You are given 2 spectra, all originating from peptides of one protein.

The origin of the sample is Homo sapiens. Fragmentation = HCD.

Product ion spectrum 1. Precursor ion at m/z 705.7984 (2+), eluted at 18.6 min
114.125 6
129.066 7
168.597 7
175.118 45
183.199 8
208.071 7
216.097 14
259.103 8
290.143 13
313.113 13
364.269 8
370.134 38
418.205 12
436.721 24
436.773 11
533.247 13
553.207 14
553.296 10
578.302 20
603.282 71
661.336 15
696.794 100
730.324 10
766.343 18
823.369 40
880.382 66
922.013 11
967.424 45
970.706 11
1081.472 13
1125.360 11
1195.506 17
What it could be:
1. QSGGGGSGGYGQQDR, probability 0.99
Annotation: 175.12 is y1 | 290.14 is y2 | 418.21 is y3 | 603.28 is y5 | 766.34 is y6 | 823.37 is y7 | 880.38 is y8 | 967.42 is y9 | 1081.47 is y11 | 1195.51 is y13 | 216.10 is b2 | 313.11 is b4-NH3 | 370.13 is b5-NH3 | 696.79 is parent-H2O^2+ | 259.10 is int SGGG

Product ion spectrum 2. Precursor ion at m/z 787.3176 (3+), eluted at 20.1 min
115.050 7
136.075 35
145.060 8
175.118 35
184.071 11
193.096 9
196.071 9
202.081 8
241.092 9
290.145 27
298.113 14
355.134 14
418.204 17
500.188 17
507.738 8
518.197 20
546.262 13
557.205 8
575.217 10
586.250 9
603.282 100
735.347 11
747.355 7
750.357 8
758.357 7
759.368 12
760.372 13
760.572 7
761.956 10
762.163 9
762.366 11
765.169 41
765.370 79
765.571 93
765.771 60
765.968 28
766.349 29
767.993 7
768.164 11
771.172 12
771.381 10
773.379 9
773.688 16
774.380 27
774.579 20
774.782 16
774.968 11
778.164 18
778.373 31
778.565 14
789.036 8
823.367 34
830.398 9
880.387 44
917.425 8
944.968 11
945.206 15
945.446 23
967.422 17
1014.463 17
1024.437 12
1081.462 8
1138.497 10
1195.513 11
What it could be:
1. GGSGGGYGNQDQSGGGGSGGYGQQDR, probability 0.99
Annotation: 175.12 is y1 | 290.15 is y2 | 418.20 is y3 | 546.26 is y4 | 603.28 is y5 | 766.35 is y6 | 823.37 is y7 | 880.39 is y8 | 967.42 is y9 | 1024.44 is y10 | 1081.46 is y11 | 1138.50 is y12 | 1195.51 is y13 | 115.05 is b2 | 202.08 is b3 | 586.25 is y5-NH3 | 184.07 is b3-H2O | 241.09 is b4-H2O | 298.11 is b5-H2O | 355.13 is b6-H2O | 518.20 is b7-H2O | 575.22 is b8-H2O | 136.08 is immonium Y

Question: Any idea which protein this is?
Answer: RNA-binding protein FUS (FUS, P35637).

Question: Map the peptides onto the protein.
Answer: GGSGGGYGNQDQSGGGGSGGYGQQDR (188-213), QSGGGGSGGYGQQDR (199-213).

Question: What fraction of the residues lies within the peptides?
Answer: 5% (26 of 526 residues).